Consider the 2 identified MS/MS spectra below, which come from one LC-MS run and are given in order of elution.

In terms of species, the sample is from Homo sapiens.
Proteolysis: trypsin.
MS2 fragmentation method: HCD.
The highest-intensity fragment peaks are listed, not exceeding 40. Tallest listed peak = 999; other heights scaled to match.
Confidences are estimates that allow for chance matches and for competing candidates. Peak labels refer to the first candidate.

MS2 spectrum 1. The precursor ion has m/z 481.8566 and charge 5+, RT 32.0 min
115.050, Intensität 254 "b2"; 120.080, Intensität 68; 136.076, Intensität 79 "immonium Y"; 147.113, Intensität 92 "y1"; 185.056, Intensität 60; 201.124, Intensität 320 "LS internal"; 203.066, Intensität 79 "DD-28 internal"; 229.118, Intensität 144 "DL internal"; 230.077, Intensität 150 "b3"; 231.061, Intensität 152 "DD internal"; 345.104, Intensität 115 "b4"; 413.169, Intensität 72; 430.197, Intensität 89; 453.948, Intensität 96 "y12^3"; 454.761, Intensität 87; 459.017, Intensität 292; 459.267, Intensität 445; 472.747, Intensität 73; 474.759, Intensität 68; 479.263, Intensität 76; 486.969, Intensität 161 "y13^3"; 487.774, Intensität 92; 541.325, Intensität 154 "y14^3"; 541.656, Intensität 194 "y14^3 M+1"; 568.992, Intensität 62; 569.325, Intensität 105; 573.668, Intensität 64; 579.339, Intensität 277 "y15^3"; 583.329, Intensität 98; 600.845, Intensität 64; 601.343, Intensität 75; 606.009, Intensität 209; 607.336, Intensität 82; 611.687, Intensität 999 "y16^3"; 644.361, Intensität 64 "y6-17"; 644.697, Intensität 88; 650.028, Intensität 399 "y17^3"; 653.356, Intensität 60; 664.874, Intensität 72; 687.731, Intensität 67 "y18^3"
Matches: {"GGDDLDPNYVLSSRVRTGRSIK": 0.90}
Mods: none
Error: +0.3 ppm
Measured neutral mass: 2404.247 Da
Residues whose order the peaks leave open: L11-I21

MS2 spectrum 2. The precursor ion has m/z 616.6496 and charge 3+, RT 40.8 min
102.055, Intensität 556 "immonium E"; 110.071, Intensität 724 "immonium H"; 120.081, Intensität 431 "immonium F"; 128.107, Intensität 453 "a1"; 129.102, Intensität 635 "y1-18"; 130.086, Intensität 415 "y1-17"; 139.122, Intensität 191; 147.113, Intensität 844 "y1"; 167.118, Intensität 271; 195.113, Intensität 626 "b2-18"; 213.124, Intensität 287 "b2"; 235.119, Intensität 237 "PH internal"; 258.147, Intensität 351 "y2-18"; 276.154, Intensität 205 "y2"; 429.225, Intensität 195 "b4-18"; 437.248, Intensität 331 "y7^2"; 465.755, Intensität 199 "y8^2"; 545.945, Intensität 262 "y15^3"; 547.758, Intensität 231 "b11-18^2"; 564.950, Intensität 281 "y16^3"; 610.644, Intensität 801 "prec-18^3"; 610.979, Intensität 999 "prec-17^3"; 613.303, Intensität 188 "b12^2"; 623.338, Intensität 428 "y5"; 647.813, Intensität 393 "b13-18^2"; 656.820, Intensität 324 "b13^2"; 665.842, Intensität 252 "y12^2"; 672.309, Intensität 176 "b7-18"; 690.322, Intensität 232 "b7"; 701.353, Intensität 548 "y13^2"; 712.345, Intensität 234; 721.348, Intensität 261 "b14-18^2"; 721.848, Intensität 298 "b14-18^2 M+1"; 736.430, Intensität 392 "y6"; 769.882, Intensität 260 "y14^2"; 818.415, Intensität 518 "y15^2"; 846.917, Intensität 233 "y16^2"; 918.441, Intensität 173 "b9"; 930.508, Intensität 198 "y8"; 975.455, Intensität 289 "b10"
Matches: {"[+42.0106]-LGPHAGDVEGHLSFLEK": 0.99}
Mods: acetylation on the N-terminus
Error: +3.0 ppm
Measured neutral mass: 1846.927 Da
Residues whose order the peaks leave open: G6-D7, V8-E9, F14-L15